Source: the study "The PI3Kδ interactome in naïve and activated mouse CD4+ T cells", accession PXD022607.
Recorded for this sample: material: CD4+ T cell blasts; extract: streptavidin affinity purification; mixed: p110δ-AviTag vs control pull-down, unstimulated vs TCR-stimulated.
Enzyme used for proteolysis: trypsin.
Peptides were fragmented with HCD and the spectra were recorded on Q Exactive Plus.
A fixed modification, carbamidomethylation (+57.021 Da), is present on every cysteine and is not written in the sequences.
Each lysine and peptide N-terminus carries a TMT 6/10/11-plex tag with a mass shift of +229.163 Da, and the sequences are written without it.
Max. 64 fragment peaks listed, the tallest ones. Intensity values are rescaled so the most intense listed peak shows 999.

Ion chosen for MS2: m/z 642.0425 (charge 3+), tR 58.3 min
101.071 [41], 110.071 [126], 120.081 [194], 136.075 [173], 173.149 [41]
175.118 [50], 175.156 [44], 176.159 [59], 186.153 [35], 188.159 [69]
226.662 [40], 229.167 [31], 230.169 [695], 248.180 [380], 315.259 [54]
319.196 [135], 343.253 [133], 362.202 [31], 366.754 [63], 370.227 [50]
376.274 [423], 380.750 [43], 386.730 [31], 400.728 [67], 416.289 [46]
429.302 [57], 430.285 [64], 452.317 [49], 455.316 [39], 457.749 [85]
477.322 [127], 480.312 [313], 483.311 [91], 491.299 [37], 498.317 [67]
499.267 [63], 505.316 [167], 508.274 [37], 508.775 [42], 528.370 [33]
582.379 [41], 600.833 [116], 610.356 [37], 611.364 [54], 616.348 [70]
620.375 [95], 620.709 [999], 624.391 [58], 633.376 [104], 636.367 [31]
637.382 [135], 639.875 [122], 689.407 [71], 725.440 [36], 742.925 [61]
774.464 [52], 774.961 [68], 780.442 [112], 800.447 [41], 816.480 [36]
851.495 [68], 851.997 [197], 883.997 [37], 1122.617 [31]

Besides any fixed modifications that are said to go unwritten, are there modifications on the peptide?
Modified: yes (oxidation on M1).

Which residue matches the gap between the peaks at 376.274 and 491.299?
The gap comes to 115.025. The residue that fits is aspartate (D), residue mass 115.027.

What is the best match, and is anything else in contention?
M[Oxidation]GIVGPEFKDK (99%)

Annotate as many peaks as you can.
120.081 imm. F
230.169 intact tag
370.227 b(2)-CH4SO
376.274 y(1)
483.311 b(3)-CH4SO
491.299 y(2)
498.317 y(4)^2+
582.379 b(4)-CH4SO
611.364 y(6)^2+
620.709 parent-CH4SO^3+
636.367 parent-NH3^3+
639.875 y(7)^2+
689.407 y(8)^2+
774.464 y(10)^2+
774.961 y(10)^2+ isotope
800.447 b(6)

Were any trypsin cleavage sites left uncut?
Missed cleavages: 1; C-terminal to K9.